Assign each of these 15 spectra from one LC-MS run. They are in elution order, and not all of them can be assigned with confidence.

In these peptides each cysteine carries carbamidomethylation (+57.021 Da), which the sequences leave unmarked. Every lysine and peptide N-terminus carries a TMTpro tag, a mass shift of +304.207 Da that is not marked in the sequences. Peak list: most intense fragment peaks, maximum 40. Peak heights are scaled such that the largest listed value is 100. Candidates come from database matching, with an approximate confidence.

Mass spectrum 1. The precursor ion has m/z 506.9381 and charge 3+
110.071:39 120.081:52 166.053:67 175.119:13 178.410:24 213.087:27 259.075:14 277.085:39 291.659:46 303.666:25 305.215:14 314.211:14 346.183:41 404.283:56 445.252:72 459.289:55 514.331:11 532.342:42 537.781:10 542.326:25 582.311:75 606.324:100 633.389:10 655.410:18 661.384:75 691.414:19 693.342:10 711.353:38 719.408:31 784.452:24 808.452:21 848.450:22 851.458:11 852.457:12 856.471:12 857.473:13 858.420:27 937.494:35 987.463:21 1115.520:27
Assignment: VQEFEHVNGR
Probability correct: 99%
Chemical formula: C60[13C]7H104N18[15N]2O20
Precursor error: +0.9 ppm
Peak assignments:
immonium H: 110.071
immonium F: 120.081
y1: 175.119
y5^2: 291.659
intact tag: 305.215
y3: 346.183
b1: 404.283
y4: 445.252
b2-H2O: 514.331
b2: 532.342
b6^2: 537.781
y5: 582.311
a3: 633.389
b3: 661.384
y6-H2O: 693.342
y6: 711.353
b4: 808.452
y7: 858.420
b5: 937.494
y8: 987.463
y9: 1115.520

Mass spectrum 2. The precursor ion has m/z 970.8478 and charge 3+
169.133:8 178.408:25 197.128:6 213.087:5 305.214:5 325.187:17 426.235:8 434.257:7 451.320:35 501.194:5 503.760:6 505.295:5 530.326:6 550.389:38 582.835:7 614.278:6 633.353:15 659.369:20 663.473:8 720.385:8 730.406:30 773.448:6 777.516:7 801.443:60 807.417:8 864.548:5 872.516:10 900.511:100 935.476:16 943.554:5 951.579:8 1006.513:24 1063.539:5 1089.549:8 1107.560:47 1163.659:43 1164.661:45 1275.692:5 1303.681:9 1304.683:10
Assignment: EAQSSQATPVQTSQPDSSNIVK
Probability correct: 99%
Chemical formula: C110[13C]14H206N30[15N]4O45
Precursor error: -0.4 ppm
Peak assignments:
int. PV-CO: 169.133
int. PV: 197.128
int. PD: 213.087
intact tag: 305.214
int. PVQ: 325.187
int. TPVQ: 426.235
b1: 434.257
y1: 451.320
int. PDSSN: 501.194
b2: 505.295
y2: 550.389
int. PDSSNI: 614.278
b3: 633.353
y3: 663.473
b4: 720.385
y4: 777.516
b5: 807.417
y5: 864.548
b6: 935.476
y6: 951.579
b7: 1006.513
b8-H2O: 1089.549
b8: 1107.560
y8: 1163.659
y8 13C: 1164.661
a10: 1275.692
b10: 1303.681
b10 13C: 1304.683

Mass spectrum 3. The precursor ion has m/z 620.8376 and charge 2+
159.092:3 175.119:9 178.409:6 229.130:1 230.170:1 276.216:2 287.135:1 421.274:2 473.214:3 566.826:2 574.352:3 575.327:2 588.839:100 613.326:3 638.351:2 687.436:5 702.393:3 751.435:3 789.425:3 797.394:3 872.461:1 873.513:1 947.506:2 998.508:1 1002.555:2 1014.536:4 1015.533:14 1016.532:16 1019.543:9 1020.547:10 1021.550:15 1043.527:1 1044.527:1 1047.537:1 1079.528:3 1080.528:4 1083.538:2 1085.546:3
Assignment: M[Oxidation]SVIWER
Probability correct: 90%
Chemical formula: C49[13C]7H90N12[15N]2O15S
Precursor error: +0.0 ppm
Peak assignments:
immonium W: 159.092
y1: 175.119
y2-NH3: 287.135
y3-NH3: 473.214
b3-CH4SO: 574.352
prec-CH4SO^2: 588.839
b3: 638.351
b4-CH4SO: 687.436
y5: 702.393
b4: 751.435
y6: 789.425
b5-CH4SO: 873.513
b6-CH4SO: 1002.555

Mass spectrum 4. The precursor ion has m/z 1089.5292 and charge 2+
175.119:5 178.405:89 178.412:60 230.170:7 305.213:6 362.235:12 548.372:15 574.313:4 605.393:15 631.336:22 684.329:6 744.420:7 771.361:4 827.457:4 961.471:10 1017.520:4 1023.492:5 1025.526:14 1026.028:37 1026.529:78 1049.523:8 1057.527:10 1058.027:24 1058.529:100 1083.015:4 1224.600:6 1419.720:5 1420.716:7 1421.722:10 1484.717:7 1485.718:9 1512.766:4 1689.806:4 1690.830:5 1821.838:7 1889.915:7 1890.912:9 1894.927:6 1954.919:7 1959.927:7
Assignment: GPGDLM[Oxidation]GPQGLSPEEM[Oxidation]AR
Probability correct: 60%
Peak assignments:
y1: 175.119
intact tag: 305.213
b1: 362.235
b4: 631.336
y6-CH4SO: 684.329
b5: 744.420
y7-CH4SO: 771.361
b6-CH4SO: 827.457
prec-CH4SO^2: 1057.527
prec-CH4SO^2 13C: 1058.027

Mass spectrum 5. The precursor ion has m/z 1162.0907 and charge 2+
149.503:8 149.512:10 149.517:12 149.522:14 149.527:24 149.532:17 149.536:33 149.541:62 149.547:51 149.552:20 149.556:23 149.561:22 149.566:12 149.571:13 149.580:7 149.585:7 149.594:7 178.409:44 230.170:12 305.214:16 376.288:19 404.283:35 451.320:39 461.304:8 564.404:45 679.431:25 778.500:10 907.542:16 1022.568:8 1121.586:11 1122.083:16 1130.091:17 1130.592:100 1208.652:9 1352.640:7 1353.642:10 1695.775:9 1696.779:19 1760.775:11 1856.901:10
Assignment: VGM[Oxidation]GSSYNGQDEVDIK
Probability correct: 99%
Chemical formula: C86[13C]14H161N21[15N]4O35S
Precursor error: +0.4 ppm
Peak assignments:
intact tag: 305.214
a1: 376.288
b1: 404.283
y1: 451.320
b2: 461.304
y2: 564.404
y3: 679.431
y4: 778.500
y5: 907.542
y6: 1022.568
prec-CH4SO^2: 1130.091
b11-CH4SO: 1352.640
b11-CH4SO 13C: 1353.642
b14-CH4SO: 1695.775

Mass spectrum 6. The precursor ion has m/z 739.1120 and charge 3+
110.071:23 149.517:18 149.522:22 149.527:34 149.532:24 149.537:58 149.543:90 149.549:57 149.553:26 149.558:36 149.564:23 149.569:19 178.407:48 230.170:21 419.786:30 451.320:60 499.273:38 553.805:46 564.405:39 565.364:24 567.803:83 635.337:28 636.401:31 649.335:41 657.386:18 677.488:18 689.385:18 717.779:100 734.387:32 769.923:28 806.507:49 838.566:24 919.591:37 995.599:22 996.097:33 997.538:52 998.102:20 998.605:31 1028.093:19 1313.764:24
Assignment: KTPPTM[Oxidation]EEILK
Probability correct: 90%
Chemical formula: C81[13C]21H174N16[15N]6O28S
Precursor error: +1.2 ppm
Peak assignments:
b2^2: 419.786
y1: 451.320
y2: 564.405
y9-CH4SO^2: 657.386
y3: 677.488
y9^2: 689.385
prec-CH4SO^3: 717.779
b8^2: 769.923
b2: 838.566
y9-CH4SO: 1313.764
Looks chimeric with: HQAQIDHYLGLANK [z=3] - y2 565.364, y3 636.401, y5 806.507, y6 919.591, b6 997.538

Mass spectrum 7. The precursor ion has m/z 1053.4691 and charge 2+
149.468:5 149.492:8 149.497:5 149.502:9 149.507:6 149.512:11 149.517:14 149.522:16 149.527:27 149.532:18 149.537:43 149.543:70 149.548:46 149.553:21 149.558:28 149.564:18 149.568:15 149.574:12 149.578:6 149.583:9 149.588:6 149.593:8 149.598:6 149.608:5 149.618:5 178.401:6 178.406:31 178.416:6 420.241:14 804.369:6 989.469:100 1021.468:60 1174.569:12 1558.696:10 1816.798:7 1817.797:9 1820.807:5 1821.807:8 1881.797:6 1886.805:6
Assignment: DM[Oxidation]GEDLECLCQIM[Oxidation]R
Probability correct: 60%
Peak assignments:
b1: 420.241
b5-CH4SO: 804.369
prec-CH4SO^2: 1021.468
y9-CH4SO: 1174.569

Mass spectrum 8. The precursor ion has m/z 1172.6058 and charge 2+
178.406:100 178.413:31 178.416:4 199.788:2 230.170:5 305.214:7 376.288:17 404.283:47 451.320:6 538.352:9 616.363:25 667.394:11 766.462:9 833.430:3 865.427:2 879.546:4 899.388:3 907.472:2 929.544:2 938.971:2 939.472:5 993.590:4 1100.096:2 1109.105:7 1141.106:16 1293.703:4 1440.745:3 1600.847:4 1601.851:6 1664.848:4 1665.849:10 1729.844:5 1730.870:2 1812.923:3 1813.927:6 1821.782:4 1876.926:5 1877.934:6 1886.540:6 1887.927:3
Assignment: VPDPQM[Oxidation]SM[Oxidation]ENLVESK
Probability correct: 99%
Chemical formula: C87[13C]14H168N20[15N]4O34S2
Precursor error: +1.0 ppm
Peak assignments:
intact tag: 305.214
a1: 376.288
b1: 404.283
y1: 451.320
y2: 538.352
b3: 616.363
y3: 667.394
y4: 766.462
y5: 879.546
y6: 993.590
y12-CH4SO: 1664.848
y14-CH4SO: 1876.926
y14-CH4SO 13C: 1877.934

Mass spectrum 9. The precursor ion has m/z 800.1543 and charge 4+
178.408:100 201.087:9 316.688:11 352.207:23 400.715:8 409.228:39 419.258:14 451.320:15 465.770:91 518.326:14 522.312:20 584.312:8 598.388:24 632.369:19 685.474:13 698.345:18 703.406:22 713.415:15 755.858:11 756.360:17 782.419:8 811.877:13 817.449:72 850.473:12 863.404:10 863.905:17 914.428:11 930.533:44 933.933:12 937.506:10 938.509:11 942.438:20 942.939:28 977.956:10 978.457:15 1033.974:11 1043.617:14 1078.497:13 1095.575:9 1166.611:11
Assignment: NVNANLLAEAGTSQDGGDAGTSHDFK
Probability correct: 99%
Chemical formula: C122[13C]14H215N35[15N]4O49
Precursor error: -0.0 ppm
Peak assignments:
int. AE: 201.087
b1: 419.258
y1: 451.320
b2: 518.326
y2: 598.388
b3: 632.369
y11^2: 698.345
b4: 703.406
y3: 713.415
y12^2: 755.858
y12^2 13C: 756.360
b5: 817.449
y4: 850.473
y14^2: 863.404
y14^2 13C: 863.905
b6: 930.533
y16-NH3^2: 933.933
y5: 937.506
y5 13C: 938.509
y16^2: 942.438
y16^2 13C: 942.939
y17^2: 977.956
y17^2 13C: 978.457
y18-NH3^2: 1033.974
b7: 1043.617
y7: 1095.575
y8: 1166.611

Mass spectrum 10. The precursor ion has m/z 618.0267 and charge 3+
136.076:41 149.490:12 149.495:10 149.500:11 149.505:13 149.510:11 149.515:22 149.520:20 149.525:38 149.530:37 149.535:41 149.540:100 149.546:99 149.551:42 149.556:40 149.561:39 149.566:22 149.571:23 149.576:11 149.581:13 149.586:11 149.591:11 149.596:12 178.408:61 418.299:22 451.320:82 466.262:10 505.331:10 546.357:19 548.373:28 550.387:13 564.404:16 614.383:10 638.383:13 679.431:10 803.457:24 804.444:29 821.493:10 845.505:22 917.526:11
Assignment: LQQEVEEQLK
Probability correct: 99%
Chemical formula: C69[13C]14H140N16[15N]4O26
Precursor error: -0.9 ppm
Peak assignments:
b1: 418.299
y1: 451.320
b2: 546.357
y2: 564.404
b4: 803.457

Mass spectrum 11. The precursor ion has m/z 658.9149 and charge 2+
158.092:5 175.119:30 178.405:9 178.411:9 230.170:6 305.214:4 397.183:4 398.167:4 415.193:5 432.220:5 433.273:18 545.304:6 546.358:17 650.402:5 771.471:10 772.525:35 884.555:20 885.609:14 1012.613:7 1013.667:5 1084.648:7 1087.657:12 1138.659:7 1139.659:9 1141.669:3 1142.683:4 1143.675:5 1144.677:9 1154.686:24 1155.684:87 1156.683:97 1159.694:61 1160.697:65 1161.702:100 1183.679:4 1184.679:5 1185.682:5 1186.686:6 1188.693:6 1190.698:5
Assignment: QLLLIQER
Probability correct: 99%
Chemical formula: C53[13C]7H106N14[15N]2O16
Precursor error: +0.3 ppm
Peak assignments:
y1-NH3: 158.092
y1: 175.119
intact tag: 305.214
y3-NH3: 415.193
y3: 432.220
b1: 433.273
y4: 545.304
b2: 546.358
prec-NH3^2: 650.402
y6: 771.471
b4: 772.525
y7: 884.555
b5: 885.609
b6: 1013.667

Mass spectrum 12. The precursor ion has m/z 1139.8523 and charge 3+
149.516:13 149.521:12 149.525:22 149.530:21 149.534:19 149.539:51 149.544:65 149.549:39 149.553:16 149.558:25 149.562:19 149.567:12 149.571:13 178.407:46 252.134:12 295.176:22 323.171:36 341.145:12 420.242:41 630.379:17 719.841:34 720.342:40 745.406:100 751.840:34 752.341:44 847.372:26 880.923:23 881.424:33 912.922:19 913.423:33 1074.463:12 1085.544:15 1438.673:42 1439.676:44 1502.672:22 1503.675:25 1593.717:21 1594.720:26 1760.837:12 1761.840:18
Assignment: DPLDPNECGYQPPGAPPGLGSM[Oxidation]PSSSCGPR
Probability correct: 60%
Peak assignments:
int. PPG: 252.134
int. QPP: 323.171
int. PNE: 341.145
b1: 420.242
b3: 630.379
y15-CH4SO^2: 719.841
y15-CH4SO^2 13C: 720.342
b4: 745.406
y15^2: 751.840
y15^2 13C: 752.341
y8: 847.372
y19-CH4SO^2: 880.923
y19-CH4SO^2 13C: 881.424
y19^2: 912.922
y19^2 13C: 913.423
y11-CH4SO: 1074.463
b7: 1085.544
y15-CH4SO: 1438.673
y15-CH4SO 13C: 1439.676
y15: 1502.672
y15 13C: 1503.675
b11: 1593.717
b11 13C: 1594.720
y19-CH4SO: 1760.837
y19-CH4SO 13C: 1761.840

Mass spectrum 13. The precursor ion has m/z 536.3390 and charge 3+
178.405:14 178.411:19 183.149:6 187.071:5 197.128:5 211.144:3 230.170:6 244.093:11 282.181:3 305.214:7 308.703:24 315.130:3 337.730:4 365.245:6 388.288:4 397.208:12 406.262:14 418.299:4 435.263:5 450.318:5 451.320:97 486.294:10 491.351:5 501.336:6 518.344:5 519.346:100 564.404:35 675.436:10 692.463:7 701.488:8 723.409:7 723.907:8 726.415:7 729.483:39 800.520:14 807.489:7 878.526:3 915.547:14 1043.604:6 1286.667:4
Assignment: TLPLADQIK
Probability correct: 99%
Chemical formula: C61[13C]14H129N13[15N]4O20
Precursor error: +0.1 ppm
Peak assignments:
int. LP-CO: 183.149
int. AD: 187.071
int. LP: 211.144
int. DQ: 244.093
int. PLA: 282.181
intact tag: 305.214
int. ADQ: 315.130
int. PLAD: 397.208
b1: 406.262
y1: 451.320
a2: 491.351
b2-H2O: 501.336
b2: 519.346
y2: 564.404
y3-NH3: 675.436
y3: 692.463
a4: 701.488
b4: 729.483
b5: 800.520
y4: 807.489
y5: 878.526
b6: 915.547
b7: 1043.604

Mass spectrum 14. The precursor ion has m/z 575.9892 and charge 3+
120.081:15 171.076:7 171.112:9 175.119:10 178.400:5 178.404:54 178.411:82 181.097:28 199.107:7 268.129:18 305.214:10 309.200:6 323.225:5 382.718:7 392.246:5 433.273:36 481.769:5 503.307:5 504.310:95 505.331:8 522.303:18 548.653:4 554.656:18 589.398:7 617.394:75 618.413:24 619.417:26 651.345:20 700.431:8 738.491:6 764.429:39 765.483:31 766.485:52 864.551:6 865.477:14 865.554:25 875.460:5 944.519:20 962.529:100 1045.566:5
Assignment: QALM[Oxidation]PTLEALYR
Probability correct: 99%
Chemical formula: C71[13C]7H129N17[15N]2O22S
Precursor error: +0.1 ppm
Peak assignments:
int. PT-CO: 171.112
y1: 175.119
int. PT-H2O: 181.097
int. PT: 199.107
intact tag: 305.214
y6^2: 382.718
b1: 433.273
y8^2: 481.769
b2: 504.310
y4: 522.303
prec-CH4SO^3: 554.656
a3: 589.398
b3: 617.394
y5: 651.345
b4-CH4SO: 700.431
b4: 764.429
y7: 865.477
b6-H2O: 944.519
b6: 962.529
y9-CH4SO: 1045.566

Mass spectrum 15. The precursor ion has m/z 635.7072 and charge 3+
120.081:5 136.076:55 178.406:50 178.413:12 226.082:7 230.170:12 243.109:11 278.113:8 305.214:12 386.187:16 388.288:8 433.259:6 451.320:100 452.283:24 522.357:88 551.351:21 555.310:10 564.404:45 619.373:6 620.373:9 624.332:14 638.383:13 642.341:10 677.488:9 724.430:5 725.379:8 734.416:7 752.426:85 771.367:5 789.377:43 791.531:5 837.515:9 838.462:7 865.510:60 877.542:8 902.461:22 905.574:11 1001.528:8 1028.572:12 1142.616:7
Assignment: FVSNLYNQLAK
Probability correct: 99%
Chemical formula: C76[13C]14H143N17[15N]4O23
Precursor error: -1.0 ppm
Peak assignments:
immonium F: 120.081
immonium Y: 136.076
int. NQ: 243.109
int. YN: 278.113
intact tag: 305.214
y1: 451.320
b1: 452.283
y2: 522.357
b2: 551.351
b3-H2O: 620.373
b3: 638.383
a4: 724.430
b4-H2O: 734.416
b4: 752.426
a5: 837.515
b5: 865.510
y5: 877.542
b6: 1028.572
b7: 1142.616

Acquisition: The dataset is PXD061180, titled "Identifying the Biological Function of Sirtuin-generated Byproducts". Organism: Homo sapiens. Sample details: strain: HCT116; material: cell lysate; extract: soluble fraction after 48-58 °C heat gradient; multiplexed treatments: water control, O-acetyl-ADP-ribose, ADP-ribose, nicotinamide, NAD, AMP (1 mM each). Proteolysis: trypsin. Mass spectrometer Orbitrap Fusion Lumos, fragmentation HCD.